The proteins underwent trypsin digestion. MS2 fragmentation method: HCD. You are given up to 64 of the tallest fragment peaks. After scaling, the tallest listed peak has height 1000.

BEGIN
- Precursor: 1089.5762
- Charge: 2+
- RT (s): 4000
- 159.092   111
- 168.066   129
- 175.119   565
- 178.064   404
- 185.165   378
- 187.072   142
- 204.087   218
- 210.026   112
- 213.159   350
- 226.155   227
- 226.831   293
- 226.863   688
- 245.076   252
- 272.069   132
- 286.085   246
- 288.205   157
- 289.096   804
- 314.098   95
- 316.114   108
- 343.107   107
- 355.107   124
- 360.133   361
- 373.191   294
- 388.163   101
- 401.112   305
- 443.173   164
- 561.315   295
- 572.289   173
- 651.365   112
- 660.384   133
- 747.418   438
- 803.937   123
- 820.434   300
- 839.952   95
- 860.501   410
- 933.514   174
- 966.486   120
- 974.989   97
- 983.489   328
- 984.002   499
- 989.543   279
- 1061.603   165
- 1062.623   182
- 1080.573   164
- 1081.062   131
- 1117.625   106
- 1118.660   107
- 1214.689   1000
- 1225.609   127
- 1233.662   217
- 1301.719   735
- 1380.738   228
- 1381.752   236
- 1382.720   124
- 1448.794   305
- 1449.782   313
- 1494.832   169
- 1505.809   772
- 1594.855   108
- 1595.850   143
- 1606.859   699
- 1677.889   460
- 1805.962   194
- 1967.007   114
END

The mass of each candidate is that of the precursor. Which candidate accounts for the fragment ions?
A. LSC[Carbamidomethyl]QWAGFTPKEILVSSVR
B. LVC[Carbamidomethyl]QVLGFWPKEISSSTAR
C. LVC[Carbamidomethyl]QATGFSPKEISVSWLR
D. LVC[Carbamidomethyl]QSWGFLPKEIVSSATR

Answer: C
Ion matches (b and y): 1 for A, 6 for B, 21 for C and 6 for D.

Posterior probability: 0.99
Identified fragments:
Imm-W 159.09
y1 175.12
a2 185.17
b2 213.16
PK internal 226.16
y2 288.21
C[Carbamidomethyl]Q internal 289.10
C[Carbamidomethyl]QA internal 360.13
b3 373.19
VC[Carbamidomethyl]Q internal 388.16
y4 561.32
b5 572.29
y11 2+ 651.37
y5 660.38
y6 747.42
y14 2+ 803.94
y7 860.50
y17-NH3 2+ 974.99
y17 2+ 983.49
y8 989.54
precursor-H2O 2+ 1080.57
precursor-NH3 2+ 1081.06
y9 1117.63
y10 1214.69
y11 1301.72
y12 1448.79
y13 1505.81
y14 1606.86
y15 1677.89
y16 1805.96